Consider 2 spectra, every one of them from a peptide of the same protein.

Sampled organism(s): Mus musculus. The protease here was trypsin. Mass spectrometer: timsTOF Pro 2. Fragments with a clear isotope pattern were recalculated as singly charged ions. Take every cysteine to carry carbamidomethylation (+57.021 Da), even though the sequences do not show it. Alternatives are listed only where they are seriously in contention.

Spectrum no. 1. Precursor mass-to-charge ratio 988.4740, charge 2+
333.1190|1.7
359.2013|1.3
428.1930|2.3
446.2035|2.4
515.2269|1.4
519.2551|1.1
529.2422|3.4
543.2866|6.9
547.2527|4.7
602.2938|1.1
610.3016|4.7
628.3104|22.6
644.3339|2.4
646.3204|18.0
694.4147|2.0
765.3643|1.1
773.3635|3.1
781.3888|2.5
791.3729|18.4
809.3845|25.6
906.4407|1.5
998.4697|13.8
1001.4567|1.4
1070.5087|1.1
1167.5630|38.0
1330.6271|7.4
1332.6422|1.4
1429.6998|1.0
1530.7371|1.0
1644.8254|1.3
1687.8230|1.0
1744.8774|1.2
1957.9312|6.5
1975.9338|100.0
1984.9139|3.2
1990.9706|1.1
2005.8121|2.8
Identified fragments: 333.1190 b3, 359.2013 y3, 428.1930 b4-18, 446.2035 b4, 519.2551 a5, 529.2422 b5-18, 543.2866 y5, 547.2527 b5, 628.3104 b6-18, 644.3339 y6, 646.3204 b6, 781.3888 a7, 791.3729 b7-18, 809.3845 b7, 906.4407 b8, 1070.5087 y10, 1167.5630 y11, 1330.6271 y12, 1429.6998 y13, 1744.8774 y16, 1975.9338 parent
Top candidate: ACTLTVYPPEEATPSPSR (0.99)

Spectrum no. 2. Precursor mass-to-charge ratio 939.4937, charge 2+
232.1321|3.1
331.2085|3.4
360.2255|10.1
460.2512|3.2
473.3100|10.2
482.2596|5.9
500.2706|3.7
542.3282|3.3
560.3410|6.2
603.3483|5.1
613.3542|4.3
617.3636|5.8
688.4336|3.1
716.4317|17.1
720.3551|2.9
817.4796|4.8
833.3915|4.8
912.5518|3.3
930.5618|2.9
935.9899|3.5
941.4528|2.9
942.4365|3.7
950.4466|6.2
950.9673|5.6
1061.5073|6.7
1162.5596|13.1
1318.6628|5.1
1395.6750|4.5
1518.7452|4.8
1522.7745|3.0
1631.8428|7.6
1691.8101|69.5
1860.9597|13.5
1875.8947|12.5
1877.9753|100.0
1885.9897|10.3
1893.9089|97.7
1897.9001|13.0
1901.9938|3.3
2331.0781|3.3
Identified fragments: 331.2085 y3, 360.2255 b3, 460.2512 y4, 473.3100 b4, 542.3282 b5-18, 560.3410 b5, 617.3636 b6, 688.4336 a7, 716.4317 b7, 817.4796 b8, 833.3915 y7, 912.5518 b9-18, 930.5618 b9, 1061.5073 y9, 1162.5596 y10, 1518.7452 y14, 1631.8428 y15, 1877.9753 parent
Top candidate: VFLISGVTLDNCVEVGR (0.99)

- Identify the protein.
  Kelch-like protein 13 (Klhl13, Q80TF4).

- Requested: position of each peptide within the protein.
  VFLISGVTLDNCVEVGR (184-200), ACTLTVYPPEEATPSPSR (630-647).

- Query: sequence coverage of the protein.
  Of 654 residues, they cover 35 (5%).